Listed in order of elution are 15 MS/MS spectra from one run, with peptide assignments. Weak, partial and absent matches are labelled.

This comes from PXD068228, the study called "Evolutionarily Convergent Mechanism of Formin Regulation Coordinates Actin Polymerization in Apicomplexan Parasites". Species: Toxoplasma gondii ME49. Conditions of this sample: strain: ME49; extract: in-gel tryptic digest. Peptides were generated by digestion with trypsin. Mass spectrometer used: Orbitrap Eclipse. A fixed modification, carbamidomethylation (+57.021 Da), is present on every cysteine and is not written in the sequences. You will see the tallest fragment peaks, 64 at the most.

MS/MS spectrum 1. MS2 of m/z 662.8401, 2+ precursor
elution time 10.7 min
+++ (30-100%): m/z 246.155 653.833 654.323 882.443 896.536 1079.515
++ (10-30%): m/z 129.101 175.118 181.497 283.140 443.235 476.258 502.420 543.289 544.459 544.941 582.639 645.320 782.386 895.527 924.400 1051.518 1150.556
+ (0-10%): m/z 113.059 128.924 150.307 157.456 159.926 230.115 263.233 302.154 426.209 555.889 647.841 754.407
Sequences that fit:
#1 QSARPNQPAEAR, probability 90%
Order taken from the database: Q1-R4, P5-N6, P8-E10
Assignments:
- y1, 175.12
- y2, 246.16
- b4-NH3, 426.21
- b4, 443.24
- y5, 543.29
- precursor-H2O++, 653.83
- b6, 654.32
- b7, 782.39
- y8, 882.44
- a10, 1051.52
- b10, 1079.52
- b11, 1150.56

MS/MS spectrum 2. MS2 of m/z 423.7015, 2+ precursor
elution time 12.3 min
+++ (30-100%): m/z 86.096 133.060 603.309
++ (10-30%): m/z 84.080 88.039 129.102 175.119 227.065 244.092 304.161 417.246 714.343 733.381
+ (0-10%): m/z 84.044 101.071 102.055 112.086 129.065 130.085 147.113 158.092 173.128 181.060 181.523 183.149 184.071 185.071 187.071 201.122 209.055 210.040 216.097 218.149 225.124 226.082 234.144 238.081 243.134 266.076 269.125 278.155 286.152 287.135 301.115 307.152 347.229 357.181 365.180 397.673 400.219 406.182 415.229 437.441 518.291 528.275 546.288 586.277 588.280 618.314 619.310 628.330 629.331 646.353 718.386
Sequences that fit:
#1 EGGGEELR, probability 60%
#2 EGGGELER, probability 20%
The peaks leave doubt about the order of one residue pair.
Assignments, assuming the first:
- Imm-E-H2O, 84.04
- Imm-L/I, 86.10
- a1, 102.06
- Imm-R-NH3, 112.09
- y1-NH3, 158.09
- y1, 175.12
- b2, 187.07
- a3, 216.10
- internal-EL-H2O, 225.12
- b3-H2O, 226.08
- internal-EL, 243.13
- b3, 244.09
- b4, 301.12
- y3-NH3, 400.22
- y3, 417.25
- y4-H2O, 528.28
- y4, 546.29
- y5-NH3, 586.28
- y5, 603.31

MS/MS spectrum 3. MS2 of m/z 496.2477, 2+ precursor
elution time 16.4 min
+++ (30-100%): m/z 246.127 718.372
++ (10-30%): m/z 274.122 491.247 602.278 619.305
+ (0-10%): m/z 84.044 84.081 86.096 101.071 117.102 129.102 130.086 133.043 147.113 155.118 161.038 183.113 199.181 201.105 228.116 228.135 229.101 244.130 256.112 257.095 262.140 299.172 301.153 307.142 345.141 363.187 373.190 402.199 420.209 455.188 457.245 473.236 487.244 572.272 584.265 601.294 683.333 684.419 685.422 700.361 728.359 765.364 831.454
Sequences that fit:
#1 CIVQAGTDK, probability 99%
Order taken from the database: none
Assignments:
- Imm-Q-NH3, 84.04
- Imm-K-NH3, 84.08
- Imm-L/I, 86.10
- Imm-Q, 101.07
- y1-H2O, 129.10
- y1-NH3, 130.09
- a1, 133.04
- y1, 147.11
- internal-VQ, 228.14
- y2-H2O, 244.13
- y5++, 246.13
- b2-H2O, 256.11
- y2, 262.14
- b2, 274.12
- internal-VQA, 299.17
- y6-H2O++, 301.15
- internal-AGTD, 345.14
- y3, 363.19
- b3, 373.19
- y4-H2O, 402.20
- y4, 420.21
- y5-H2O, 473.24
- precursor-H2O++, 487.24
- y5, 491.25
- y6-H2O, 601.29
- y6-NH3, 602.28
- y6, 619.31
- y7-H2O, 700.36
- y7, 718.37
- y8, 831.45

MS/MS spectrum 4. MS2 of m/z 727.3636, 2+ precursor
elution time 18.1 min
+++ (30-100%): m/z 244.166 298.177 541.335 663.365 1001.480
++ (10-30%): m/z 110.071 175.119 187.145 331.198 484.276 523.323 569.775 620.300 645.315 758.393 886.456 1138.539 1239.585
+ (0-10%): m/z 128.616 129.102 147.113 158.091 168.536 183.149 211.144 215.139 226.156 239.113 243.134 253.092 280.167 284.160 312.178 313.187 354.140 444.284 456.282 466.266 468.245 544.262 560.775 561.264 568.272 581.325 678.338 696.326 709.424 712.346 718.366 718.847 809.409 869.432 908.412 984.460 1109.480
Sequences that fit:
#1 TLTHDQITTMHR, probability 99%
Order taken from the database: T1-L2, T9-M10
Assignments:
- Imm-H, 110.07
- y1-NH3, 158.09
- y1, 175.12
- a2, 187.15
- b2, 215.14
- internal-TH, 239.11
- internal-HD, 253.09
- b3-H2O, 298.18
- y2, 312.18
- internal-THD, 354.14
- y4, 544.26
- y9-H2O++, 560.78
- y9-NH3++, 561.26
- b5, 568.27
- y9++, 569.78
- y10++, 620.30
- y5, 645.32
- b6, 696.33
- precursor-H2O++, 718.37
- precursor-NH3++, 718.85
- y6, 758.39
- b7, 809.41
- y7-NH3, 869.43
- y7, 886.46
- y8-NH3, 984.46
- y8, 1001.48
- y9, 1138.54
- y10, 1239.59

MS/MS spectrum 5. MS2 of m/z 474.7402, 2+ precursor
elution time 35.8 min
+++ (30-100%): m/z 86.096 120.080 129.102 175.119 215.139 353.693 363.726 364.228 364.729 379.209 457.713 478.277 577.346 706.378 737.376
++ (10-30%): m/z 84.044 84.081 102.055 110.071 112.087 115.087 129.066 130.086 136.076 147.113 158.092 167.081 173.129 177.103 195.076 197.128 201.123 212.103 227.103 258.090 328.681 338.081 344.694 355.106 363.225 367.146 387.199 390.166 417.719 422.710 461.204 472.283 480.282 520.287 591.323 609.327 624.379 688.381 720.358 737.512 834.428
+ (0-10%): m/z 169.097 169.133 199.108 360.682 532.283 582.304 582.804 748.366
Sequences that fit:
#1 NPCVVGFR, probability 99%
Order taken from the database: G6-F7
Assignments:
- Imm-R-NH3, 112.09
- Imm-F, 120.08
- y1-NH3, 158.09
- y1, 175.12
- b2-NH3, 195.08
- b2, 212.10
- b3-NH3, 355.11
- y6-NH3++, 360.68
- y3, 379.21
- y7++, 417.72
- y4, 478.28
- y5, 577.35
- y6, 737.38
- y7, 834.43

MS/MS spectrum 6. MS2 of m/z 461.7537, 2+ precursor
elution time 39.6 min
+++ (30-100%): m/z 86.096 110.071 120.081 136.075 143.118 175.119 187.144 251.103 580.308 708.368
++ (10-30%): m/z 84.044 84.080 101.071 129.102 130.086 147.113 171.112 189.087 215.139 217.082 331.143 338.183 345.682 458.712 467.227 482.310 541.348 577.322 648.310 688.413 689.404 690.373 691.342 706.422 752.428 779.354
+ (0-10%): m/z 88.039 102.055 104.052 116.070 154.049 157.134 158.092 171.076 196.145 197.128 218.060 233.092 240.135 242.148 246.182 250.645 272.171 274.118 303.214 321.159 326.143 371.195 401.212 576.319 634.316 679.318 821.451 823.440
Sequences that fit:
#1 TIQELYR, probability 98%
Order taken from the database: E4-L5
Assignments:
- Imm-E-H2O, 84.04
- Imm-L/I, 86.10
- Imm-Q, 101.07
- Imm-E, 102.06
- Imm-Y, 136.08
- y1-NH3, 158.09
- y1, 175.12
- a2, 187.14
- b2-H2O, 197.13
- b2, 215.14
- internal-IQ, 242.15
- y2-NH3, 321.16
- y2, 338.18
- y5-H2O++, 345.68
- internal-IQE, 371.20
- y4, 580.31
- y5-NH3, 691.34
- y5, 708.37
- y6, 821.45

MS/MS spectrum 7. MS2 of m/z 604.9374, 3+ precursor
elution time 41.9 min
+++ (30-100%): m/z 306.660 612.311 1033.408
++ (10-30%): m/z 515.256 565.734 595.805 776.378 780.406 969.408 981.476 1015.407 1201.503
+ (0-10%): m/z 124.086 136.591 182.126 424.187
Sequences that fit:
#1 DM(+15.99)SRPWEDPAPGPGER, probability 90%
Order taken from the database: D1-D8, G12-R16
Assignments:
- y6++, 306.66
- y5, 515.26
- b9++, 565.73
- y6, 612.31
- y8, 780.41
- b8-CH4SO, 969.41
- b8-H2O, 1015.41
- b8, 1033.41
- b10, 1201.50

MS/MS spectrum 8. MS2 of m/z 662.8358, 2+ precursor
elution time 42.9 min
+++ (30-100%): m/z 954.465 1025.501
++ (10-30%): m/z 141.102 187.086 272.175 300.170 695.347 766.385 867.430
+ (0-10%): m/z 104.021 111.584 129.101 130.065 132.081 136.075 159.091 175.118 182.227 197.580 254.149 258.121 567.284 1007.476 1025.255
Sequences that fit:
#1 LWASTAQYTQR, probability 99%
Order taken from the database: L1-W2, Y8-Q10
Assignments:
- Imm-Y, 136.08
- Imm-W, 159.09
- y1, 175.12
- internal-WA, 258.12
- a2, 272.18
- b2, 300.17
- y4, 567.28
- y5, 695.35
- y6, 766.39
- y7, 867.43
- y8, 954.47
- y9, 1025.50

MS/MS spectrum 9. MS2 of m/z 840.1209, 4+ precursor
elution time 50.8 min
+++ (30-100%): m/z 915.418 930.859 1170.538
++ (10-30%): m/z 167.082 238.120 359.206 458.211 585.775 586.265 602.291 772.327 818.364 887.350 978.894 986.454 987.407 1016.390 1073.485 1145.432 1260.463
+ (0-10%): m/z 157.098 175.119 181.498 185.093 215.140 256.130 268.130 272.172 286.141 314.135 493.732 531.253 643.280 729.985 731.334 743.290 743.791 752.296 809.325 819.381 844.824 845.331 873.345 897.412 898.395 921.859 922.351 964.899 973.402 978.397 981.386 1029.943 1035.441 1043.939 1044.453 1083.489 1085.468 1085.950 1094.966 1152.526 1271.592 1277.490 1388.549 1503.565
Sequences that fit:
#1 DRGEQGEDEEDKDNAGDLLTPSAPSEAGDSPR, probability 99%
Order taken from the database: D1-Q5, A15-G16, G28-D29
Assignments:
- internal-PS-CO, 157.10
- internal-PS-H2O, 167.08
- y1, 175.12
- internal-PS, 185.09
- internal-LT, 215.14
- internal-PSA-H2O, 238.12
- internal-PSA, 256.13
- y2, 272.17
- internal-GDL, 286.14
- internal-PSE, 314.14
- y3, 359.21
- y9++, 458.21
- y10++, 493.73
- y5, 531.25
- y12++, 585.78
- b5, 586.27
- y6, 602.29
- b6, 643.28
- b20+++, 729.99
- y7, 731.33
- b13-H2O++, 743.29
- b13-NH3++, 743.79
- b13++, 752.30
- b7, 772.33
- b14++, 809.33
- y8, 818.36
- b16++, 873.35
- b8, 887.35
- y9-H2O, 897.41
- y9-NH3, 898.40
- y9, 915.42
- b17-H2O++, 921.86
- b17-NH3++, 922.35
- b17++, 930.86
- b18-H2O++, 978.40
- b18-NH3++, 978.89
- y10, 986.45
- b18++, 987.41
- b9, 1016.39
- b19-NH3++, 1035.44
- b19++, 1043.94
- y11, 1073.49
- b20-H2O++, 1085.47
- b20-NH3++, 1085.95
- b10, 1145.43
- y12-H2O, 1152.53
- y12, 1170.54
- b11, 1260.46
- y13, 1271.59
- b12, 1388.55

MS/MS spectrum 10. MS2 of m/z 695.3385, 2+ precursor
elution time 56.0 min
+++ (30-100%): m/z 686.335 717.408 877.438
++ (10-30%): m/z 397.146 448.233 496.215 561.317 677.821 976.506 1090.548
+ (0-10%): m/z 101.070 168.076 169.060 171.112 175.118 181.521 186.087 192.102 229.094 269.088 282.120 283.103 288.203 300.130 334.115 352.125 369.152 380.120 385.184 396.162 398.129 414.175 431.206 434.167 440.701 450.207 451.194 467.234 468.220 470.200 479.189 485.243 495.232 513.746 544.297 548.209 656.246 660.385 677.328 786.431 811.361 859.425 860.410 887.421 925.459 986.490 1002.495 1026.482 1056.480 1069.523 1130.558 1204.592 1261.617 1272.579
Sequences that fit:
#1 QGNNVCGVLCIR, probability 99%
Order taken from the database: none
Assignments:
- a1, 101.07
- b2-H2O, 168.08
- b2-NH3, 169.06
- y1, 175.12
- b2, 186.09
- internal-NN, 229.09
- b3-H2O, 282.12
- b3-NH3, 283.10
- y2, 288.20
- b3, 300.13
- internal-GNNV, 385.18
- b4-H2O, 396.16
- b4-NH3, 397.15
- b4, 414.18
- y3-NH3, 431.21
- y3, 448.23
- b5-H2O, 495.23
- b5-NH3, 496.22
- y4, 561.32
- b6-NH3, 656.25
- y5, 660.39
- precursor-H2O++, 686.34
- y6, 717.41
- y7-NH3, 860.41
- y7, 877.44
- y8, 976.51
- y9, 1090.55
- y10, 1204.59
- y11, 1261.62

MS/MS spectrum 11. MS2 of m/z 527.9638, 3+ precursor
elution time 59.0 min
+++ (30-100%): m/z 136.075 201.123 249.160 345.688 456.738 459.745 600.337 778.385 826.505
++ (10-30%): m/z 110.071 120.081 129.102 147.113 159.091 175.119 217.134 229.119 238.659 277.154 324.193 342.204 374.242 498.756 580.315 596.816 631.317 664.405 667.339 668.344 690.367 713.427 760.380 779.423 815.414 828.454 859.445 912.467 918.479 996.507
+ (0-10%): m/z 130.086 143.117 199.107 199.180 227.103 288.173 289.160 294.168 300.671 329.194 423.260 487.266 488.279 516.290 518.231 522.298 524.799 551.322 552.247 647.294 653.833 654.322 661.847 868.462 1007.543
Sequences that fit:
#1 HRPIADLDIQYLK, probability 99%
Order taken from the database: H1-R2, P3-A5
Assignments:
- Imm-H, 110.07
- y1-H2O, 129.10
- y1-NH3, 130.09
- Imm-Y, 136.08
- y1, 147.11
- b5++, 288.17
- b2, 294.17
- y5-NH3++, 324.19
- internal-LDI, 342.20
- b6++, 345.69
- y3, 423.26
- b8++, 459.75
- b9++, 516.29
- y4, 551.32
- b10++, 580.32
- b11++, 661.85
- y5, 664.41
- b6, 690.37
- y6, 779.42
- b8, 918.48
- y8, 1007.54
Likely interfering peptide: LYNPVHVLCGTPGR/3 at m/z 528.28, with y1 175.12, b2 277.15, y3 329.19, y5 487.27, y6 647.29, y7 760.38, y8 859.45, y9 996.51

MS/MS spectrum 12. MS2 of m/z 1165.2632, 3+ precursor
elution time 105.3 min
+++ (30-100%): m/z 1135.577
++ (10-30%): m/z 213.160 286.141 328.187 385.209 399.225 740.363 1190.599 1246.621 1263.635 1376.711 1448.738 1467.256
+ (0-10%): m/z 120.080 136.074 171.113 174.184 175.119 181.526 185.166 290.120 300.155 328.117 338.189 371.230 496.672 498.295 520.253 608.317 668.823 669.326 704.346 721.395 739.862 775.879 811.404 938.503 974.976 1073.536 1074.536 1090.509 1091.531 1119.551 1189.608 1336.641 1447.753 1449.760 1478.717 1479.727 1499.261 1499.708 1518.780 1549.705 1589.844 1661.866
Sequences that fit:
#1 VLDAVPPSTHPM(+15.99)TQLVMAAAALQPTSELAQAYR, probability 45%
#2 VLDAVPPSTHPMTQLVM(+15.99)AAAALQPTSELAQAYR, probability 40%
The peaks do not settle the modification site.
Assignments, assuming the first:
- Imm-Y, 136.07
- internal-AV, 171.11
- y1, 175.12
- a2, 185.17
- b2, 213.16
- internal-DAV, 286.14
- internal-LDA, 300.16
- b3, 328.19
- y2, 338.19
- a4, 371.23
- b4, 399.23
- b5, 498.30
- y4-NH3, 520.25
- y5, 608.32
- y6, 721.40
- y10, 1135.58
- y22++, 1190.60
- y11-NH3, 1246.62
- y11, 1263.64
- y12, 1376.71
- y13, 1447.75
- y14, 1518.78
- y15, 1589.84

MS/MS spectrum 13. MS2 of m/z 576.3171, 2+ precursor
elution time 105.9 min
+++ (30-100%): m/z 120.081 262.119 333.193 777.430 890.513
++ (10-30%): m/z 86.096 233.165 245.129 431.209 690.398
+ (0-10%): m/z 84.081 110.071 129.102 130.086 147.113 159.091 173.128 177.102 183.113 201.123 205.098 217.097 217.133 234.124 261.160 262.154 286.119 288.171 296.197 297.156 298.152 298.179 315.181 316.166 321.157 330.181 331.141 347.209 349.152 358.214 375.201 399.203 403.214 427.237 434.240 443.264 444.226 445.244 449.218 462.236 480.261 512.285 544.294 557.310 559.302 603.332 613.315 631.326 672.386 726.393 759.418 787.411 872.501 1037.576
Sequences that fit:
#1 GGFLSLPFWK, probability 99%
Order taken from the database: L6-P7
Assignments:
- Imm-K-NH3, 84.08
- Imm-L/I, 86.10
- Imm-F, 120.08
- y1-H2O, 129.10
- y1-NH3, 130.09
- y1, 147.11
- Imm-W, 159.09
- internal-LS-CO, 173.13
- internal-GF-CO, 177.10
- internal-LS-H2O, 183.11
- internal-LS, 201.12
- internal-GF, 205.10
- internal-PF-CO, 217.13
- internal-FL-CO, 233.17
- a3, 234.12
- internal-PF, 245.13
- internal-FL, 261.16
- b3, 262.12
- internal-SLP, 298.18
- y2-H2O, 315.18
- y2-NH3, 316.17
- y2, 333.19
- a4, 347.21
- internal-LPF, 358.21
- b4, 375.20
- internal-PFW, 431.21
- a5, 434.24
- b5-H2O, 444.23
- internal-SLPF, 445.24
- b5, 462.24
- y3, 480.26
- internal-LPFW, 544.29
- b6-H2O, 557.31
- y4-H2O, 559.30
- y5, 690.40
- y6-H2O, 759.42
- y6, 777.43
- y7-H2O, 872.50
- y7, 890.51
- y8, 1037.58

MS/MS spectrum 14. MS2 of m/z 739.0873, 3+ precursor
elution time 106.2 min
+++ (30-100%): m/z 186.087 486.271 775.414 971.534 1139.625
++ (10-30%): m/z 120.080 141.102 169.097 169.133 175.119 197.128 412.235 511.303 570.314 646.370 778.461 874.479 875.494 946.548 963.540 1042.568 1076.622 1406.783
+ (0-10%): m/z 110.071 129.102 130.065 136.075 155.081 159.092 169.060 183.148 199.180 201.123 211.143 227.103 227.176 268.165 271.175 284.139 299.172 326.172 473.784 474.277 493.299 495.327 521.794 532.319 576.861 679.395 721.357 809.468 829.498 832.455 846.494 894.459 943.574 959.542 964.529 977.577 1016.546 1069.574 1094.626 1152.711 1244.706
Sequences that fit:
#1 ANIPWKVPGLPAPVENMILR, probability 99%
Order taken from the database: A1-N2, P4-V7, P8-G9, N16-I18
Assignments:
- internal-PA-CO, 141.10
- internal-PG, 155.08
- Imm-W, 159.09
- b2-NH3, 169.06
- internal-PA, 169.10
- internal-VP-CO, 169.13
- y1, 175.12
- internal-IP-CO, 183.15
- b2, 186.09
- internal-VP, 197.13
- internal-IL-CO, 199.18
- internal-IP, 211.14
- internal-IL, 227.18
- internal-PGL, 268.17
- a3, 271.18
- internal-PW, 284.14
- b3, 299.17
- internal-PVE, 326.17
- internal-PWK, 412.24
- y8++, 486.27
- internal-PWKV, 511.30
- y9++, 521.79
- y10++, 570.31
- y5, 646.37
- y6, 775.41
- b7, 809.47
- y7, 874.48
- b9, 963.54
- b18++, 964.53
- y8, 971.53
- y9, 1042.57
- b10, 1076.62
- y10, 1139.63
- b12, 1244.71
- y13, 1406.78

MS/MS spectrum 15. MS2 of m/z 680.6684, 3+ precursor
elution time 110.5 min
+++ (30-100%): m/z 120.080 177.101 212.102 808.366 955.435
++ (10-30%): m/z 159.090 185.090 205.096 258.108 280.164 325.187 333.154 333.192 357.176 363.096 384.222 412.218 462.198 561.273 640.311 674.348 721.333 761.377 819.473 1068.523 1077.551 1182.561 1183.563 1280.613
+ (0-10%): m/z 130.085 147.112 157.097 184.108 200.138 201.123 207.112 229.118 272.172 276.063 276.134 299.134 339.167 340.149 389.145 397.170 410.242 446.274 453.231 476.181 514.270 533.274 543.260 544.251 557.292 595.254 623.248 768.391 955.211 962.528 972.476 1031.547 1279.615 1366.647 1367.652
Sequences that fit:
#1 GFQEVISPNIFSCDLWK, probability 99%
Order taken from the database: G1-F2, C13-D14
Assignments:
- Imm-F, 120.08
- y1-NH3, 130.09
- y1, 147.11
- internal-SP-CO, 157.10
- Imm-W, 159.09
- a2, 177.10
- internal-PN-CO, 184.11
- internal-SP, 185.09
- internal-IS, 201.12
- b2, 205.10
- internal-PN, 212.10
- internal-EV, 229.12
- internal-QE, 258.11
- internal-CD, 276.06
- internal-FQ, 276.13
- internal-SPN, 299.13
- internal-PNI, 325.19
- b3, 333.15
- y2, 333.19
- internal-QEV-H2O, 339.17
- internal-QEV, 357.18
- internal-SCD, 363.10
- internal-ISPN, 412.22
- y3, 446.27
- b4, 462.20
- internal-SCDL, 476.18
- a5, 533.27
- b5-H2O, 543.26
- b5, 561.27
- y10++, 640.31
- b6, 674.35
- y5, 721.33
- b7, 761.38
- y6, 808.37
- y7, 955.44
- b9, 972.48
- y8, 1068.52
- y9, 1182.56
- y9 isotope, 1183.56
- y10, 1279.62
- y10 isotope, 1280.61
- y11, 1366.65
- y11 isotope, 1367.65